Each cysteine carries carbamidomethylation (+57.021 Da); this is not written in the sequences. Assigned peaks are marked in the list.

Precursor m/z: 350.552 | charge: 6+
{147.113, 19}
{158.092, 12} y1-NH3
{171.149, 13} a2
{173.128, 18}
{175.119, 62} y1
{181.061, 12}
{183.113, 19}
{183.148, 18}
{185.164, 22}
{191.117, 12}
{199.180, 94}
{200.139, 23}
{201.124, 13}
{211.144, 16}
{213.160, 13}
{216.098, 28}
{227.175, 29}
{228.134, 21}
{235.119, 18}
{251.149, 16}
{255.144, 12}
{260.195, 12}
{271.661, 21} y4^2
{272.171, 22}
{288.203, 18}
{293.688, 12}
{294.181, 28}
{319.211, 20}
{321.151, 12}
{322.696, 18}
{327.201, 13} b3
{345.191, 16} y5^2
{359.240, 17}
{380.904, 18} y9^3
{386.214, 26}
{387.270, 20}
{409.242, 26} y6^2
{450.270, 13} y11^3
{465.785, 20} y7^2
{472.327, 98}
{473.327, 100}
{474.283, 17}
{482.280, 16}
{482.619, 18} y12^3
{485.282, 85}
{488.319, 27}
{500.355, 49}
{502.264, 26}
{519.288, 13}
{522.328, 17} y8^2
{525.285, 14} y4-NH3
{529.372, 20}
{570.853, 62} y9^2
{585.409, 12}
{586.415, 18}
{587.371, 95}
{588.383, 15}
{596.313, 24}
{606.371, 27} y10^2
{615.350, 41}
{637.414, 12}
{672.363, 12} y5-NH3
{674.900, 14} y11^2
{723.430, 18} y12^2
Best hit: VVQVVKPHAPLIKFPNRR (prob. 99%)
PTMs: none | Elemental formula: C98H164N30O21 | Calculated mass: 2097.2687 Da | Matched intensity: 24% | Bond coverage: 11 of 17 | Neutral mass: 2097.268 Da

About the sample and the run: The sample derives from Mus musculus. Recorded for this sample: genotype: wild type. Proteolysis: trypsin. Acquisition: HCD on Q Exactive Plus.